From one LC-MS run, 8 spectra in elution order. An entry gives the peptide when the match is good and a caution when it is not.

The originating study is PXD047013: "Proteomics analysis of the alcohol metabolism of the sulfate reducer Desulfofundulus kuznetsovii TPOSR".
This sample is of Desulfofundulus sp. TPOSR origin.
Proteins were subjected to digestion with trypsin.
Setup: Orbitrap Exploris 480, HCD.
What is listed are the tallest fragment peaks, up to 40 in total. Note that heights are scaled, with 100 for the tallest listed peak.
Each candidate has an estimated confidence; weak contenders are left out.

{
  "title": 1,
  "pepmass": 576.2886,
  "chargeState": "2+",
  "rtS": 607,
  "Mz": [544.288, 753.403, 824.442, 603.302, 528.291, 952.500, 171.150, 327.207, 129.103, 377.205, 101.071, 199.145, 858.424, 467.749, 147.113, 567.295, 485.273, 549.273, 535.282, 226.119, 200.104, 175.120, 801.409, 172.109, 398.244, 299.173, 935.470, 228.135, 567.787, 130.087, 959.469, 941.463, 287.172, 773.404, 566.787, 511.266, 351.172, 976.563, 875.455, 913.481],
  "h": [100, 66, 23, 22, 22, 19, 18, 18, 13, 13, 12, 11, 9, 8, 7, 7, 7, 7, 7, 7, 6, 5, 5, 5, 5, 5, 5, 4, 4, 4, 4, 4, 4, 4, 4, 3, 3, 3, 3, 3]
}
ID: GRGGAGFPTGM[+15.9949]K [fairly confident, 90%]
Bond coverage: 4 of 11
Fragment ions: y1 147.113 | y3 351.172 | y5 549.273 | b7 603.302 | b9 801.409 | b10 858.424 | y1-H2O 129.103 | y1-NH3 130.087 | y3-CH4SO 287.172 | y5-CH4SO 485.273 | b11-CH4SO 941.463 | a9 773.404 | parent-CH4SO(2+) 544.288

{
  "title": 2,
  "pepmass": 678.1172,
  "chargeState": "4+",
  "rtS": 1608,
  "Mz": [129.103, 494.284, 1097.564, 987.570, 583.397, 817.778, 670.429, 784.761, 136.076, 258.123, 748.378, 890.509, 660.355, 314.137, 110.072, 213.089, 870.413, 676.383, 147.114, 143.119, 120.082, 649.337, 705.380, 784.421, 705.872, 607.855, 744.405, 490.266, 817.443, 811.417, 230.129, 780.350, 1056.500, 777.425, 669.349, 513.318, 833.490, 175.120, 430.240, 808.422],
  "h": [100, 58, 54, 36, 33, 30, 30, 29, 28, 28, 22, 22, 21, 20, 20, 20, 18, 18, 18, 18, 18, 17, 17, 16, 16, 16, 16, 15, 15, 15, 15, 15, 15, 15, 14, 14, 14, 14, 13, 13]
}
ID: KNDKPEAQQISGLPDTPGYSPVLVR [fairly confident, 90%]
Bond coverage: 9 of 24
Fragment ions: y1 175.120 | y5 583.397 | y6 670.429 | y7 833.490 | y8 890.509 | y9 987.570 | y9(2+) 494.284 | y22(3+) 784.761 | b13(2+) 705.380 | b15(2+) 811.417 | int PDT 314.137 | Y immonium 136.076

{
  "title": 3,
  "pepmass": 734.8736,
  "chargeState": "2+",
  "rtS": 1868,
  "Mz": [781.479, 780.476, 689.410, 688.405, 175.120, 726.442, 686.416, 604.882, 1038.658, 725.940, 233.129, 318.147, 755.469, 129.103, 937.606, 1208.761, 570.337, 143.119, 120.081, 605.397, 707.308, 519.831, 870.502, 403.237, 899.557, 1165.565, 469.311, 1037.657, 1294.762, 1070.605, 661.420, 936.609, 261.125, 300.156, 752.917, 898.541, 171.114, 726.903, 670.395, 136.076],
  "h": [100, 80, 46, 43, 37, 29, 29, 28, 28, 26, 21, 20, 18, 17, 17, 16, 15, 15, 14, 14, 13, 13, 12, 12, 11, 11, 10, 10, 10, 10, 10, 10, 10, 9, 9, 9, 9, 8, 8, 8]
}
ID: FRDFGQLFGPER [tentative, 60%]
Fragment ions: y1 175.120 | b10 1165.565 | F immonium 120.081

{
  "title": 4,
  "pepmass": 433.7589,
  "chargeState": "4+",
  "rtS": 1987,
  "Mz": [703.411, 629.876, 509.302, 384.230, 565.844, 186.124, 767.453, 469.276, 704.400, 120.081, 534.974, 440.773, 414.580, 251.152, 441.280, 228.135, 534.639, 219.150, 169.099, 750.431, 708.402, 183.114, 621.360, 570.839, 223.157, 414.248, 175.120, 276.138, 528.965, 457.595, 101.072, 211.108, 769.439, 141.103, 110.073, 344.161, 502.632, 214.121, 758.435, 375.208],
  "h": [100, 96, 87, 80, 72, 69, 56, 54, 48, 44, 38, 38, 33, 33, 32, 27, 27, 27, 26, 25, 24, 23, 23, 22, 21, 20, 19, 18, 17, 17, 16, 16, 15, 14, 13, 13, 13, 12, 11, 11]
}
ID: LNVFQIHLPPLRER [confident, 99%]
Bond coverage: 8 of 13
Fragment ions: y1 175.120 | y6 767.453 | y6(2+) 384.230 | y7(2+) 440.773 | y8(2+) 509.302 | y9(2+) 565.844 | y10(2+) 629.876 | y11(2+) 703.411 | y11(3+) 469.276 | b2 228.135 | y6-NH3 750.431 | y10-NH3(2+) 621.360 | b2-NH3 211.108 | int NV-CO 186.124 | int NV 214.121 | int IH-CO 223.157 | int IH 251.152 | Q immonium 101.072 | H immonium 110.073 | F immonium 120.081

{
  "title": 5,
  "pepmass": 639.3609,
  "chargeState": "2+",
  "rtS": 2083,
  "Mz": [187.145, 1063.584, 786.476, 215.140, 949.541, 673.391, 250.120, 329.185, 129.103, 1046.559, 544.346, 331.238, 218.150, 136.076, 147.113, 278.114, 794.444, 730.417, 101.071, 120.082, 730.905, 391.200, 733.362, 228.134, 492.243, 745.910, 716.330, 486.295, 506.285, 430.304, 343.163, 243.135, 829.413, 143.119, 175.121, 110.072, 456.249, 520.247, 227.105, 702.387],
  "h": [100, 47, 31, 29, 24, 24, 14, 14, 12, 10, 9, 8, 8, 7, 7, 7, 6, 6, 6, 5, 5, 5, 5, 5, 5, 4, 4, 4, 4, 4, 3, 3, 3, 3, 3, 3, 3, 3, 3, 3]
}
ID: TLNYLENVLAK [confident, 99%]
Bond coverage: 9 of 10
Fragment ions: y1 147.113 | y2 218.150 | y3 331.238 | y4 430.304 | y5 544.346 | y6 673.391 | y7 786.476 | y8 949.541 | y9 1063.584 | b2 215.140 | b3 329.185 | b4 492.243 | y1-H2O 129.103 | y9-NH3 1046.559 | a2 187.145 | int LN 228.134 | int LE 243.135 | int NY-CO 250.120 | int NY 278.114 | int ENV 343.163 | int LNY 391.200 | int LENV 456.249 | int NYLE 520.247 | Y immonium 136.076

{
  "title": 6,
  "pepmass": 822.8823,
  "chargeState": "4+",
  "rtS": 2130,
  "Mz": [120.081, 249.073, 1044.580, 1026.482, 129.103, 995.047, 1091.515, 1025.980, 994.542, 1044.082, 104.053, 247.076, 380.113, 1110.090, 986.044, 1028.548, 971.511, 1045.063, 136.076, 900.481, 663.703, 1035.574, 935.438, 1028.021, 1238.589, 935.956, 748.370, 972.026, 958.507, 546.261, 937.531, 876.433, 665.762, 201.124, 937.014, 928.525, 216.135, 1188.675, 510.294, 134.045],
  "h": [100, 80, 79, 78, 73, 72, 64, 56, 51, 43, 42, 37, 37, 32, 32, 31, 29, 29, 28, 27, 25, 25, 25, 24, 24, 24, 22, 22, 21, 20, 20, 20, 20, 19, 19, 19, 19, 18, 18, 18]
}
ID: AYREEVQSGAFPGPEHGFDM[+15.9949]SEEVLSKLY [tentative, 60%]
Fragment ions: y4 510.294 | y18(2+) 1025.980 | b6 748.370 | b7 876.433 | b10 1091.515 | b10(2+) 546.261 | b11 1238.589 | M immonium 104.053 | F immonium 120.081 | Y immonium 136.076 | y18(2+) M+1 1026.482

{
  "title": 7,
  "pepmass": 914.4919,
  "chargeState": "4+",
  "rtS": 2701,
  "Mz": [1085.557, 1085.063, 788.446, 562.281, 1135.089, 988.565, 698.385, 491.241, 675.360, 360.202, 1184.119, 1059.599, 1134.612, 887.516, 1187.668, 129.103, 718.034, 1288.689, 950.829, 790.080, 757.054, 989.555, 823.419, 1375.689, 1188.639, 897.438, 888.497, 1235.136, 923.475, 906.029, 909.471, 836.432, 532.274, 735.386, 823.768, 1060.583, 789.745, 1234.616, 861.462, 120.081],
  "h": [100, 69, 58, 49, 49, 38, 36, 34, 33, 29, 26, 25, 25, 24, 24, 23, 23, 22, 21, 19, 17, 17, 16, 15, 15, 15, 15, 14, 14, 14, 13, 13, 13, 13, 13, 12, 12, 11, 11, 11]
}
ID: KGNIVADPQTGATSKPGVFAGGDVVTGAATVILAMGAGR [fairly confident, 90%]
Bond coverage: 13 of 38
Fragment ions: y4 360.202 | y5 491.241 | y6 562.281 | y7 675.360 | y8 788.446 | y9 887.516 | y10 988.565 | y11 1059.599 | y13 1187.668 | y14 1288.689 | b7 698.385 | b18(2+) 861.462 | b23(2+) 1085.063 | b25(2+) 1184.119 | b25(3+) 789.745 | b26(3+) 823.419 | b30(3+) 923.475 | y24-NH3(2+) 1085.557 | b11-H2O(2+) 532.274 | b12-H2O 1134.612 | b30-H2O(2+) 1375.689 | F immonium 120.081 | b25(3+) M+1 790.080

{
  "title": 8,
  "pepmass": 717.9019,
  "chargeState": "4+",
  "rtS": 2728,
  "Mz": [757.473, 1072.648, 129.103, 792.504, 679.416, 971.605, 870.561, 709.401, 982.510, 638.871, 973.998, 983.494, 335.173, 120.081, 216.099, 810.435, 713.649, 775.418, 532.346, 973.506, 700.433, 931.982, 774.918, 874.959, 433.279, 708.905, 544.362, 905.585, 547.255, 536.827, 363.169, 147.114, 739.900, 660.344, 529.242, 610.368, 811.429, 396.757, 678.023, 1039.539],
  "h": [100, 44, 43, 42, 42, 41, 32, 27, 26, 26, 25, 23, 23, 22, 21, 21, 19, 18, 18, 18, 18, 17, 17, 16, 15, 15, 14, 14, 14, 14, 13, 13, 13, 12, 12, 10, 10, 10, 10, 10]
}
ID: KIEEAYNFVRNLAAEGGTILFVGTKK [fairly confident, 90%]
Bond coverage: 10 of 25
Fragment ions: y1 147.114 | y4 433.279 | y5 532.346 | y6 679.416 | y7 792.504 | y7(2+) 396.757 | y8 905.585 | b13(2+) 774.918 | b14(2+) 810.435 | b15(2+) 874.959 | b17(2+) 931.982 | b18(2+) 982.510 | y1-H2O 129.103 | b18-H2O(2+) 973.506 | b18-NH3(2+) 973.998 | parent-NH3(4+) 713.649 | int GGT 216.099 | F immonium 120.081 | b13(2+) M+1 775.418